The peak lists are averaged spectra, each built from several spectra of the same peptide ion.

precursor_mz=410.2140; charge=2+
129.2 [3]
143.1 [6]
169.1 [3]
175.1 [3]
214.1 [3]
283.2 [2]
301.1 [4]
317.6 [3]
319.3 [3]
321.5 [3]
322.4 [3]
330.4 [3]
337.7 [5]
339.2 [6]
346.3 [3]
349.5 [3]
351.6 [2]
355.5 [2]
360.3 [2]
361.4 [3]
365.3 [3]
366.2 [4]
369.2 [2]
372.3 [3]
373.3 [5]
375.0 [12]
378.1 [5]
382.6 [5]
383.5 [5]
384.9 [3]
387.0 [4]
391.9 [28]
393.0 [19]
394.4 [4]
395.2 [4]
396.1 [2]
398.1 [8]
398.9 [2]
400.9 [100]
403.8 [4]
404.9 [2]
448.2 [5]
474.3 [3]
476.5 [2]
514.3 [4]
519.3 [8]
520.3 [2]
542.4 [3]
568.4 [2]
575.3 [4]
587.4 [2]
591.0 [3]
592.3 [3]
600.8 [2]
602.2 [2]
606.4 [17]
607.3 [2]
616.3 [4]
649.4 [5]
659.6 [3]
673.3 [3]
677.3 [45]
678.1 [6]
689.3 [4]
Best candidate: AAASAEATK [secure, 99%]
Mods: none
Calculated mass: 818.4134 Da
Cleavages seen: 7 of 8
Order not fixed by the main ion series: A7-T8
Ions assigned:
143.1 → b2
214.1 → b3
283.2 → b4-H2O
319.3 → y3
372.3 → b5
375.0 → y8^2
400.9 → p-H2O^2
448.2 → y4
519.3 → y5
520.3 → y5+i
606.4 → y6
607.3 → y6+i
673.3 → b8
677.3 → y7

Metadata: Source species: Schizosaccharomyces pombe. Which fragmentation method? CID. Fragment m/z values are accurate only to about 0.5.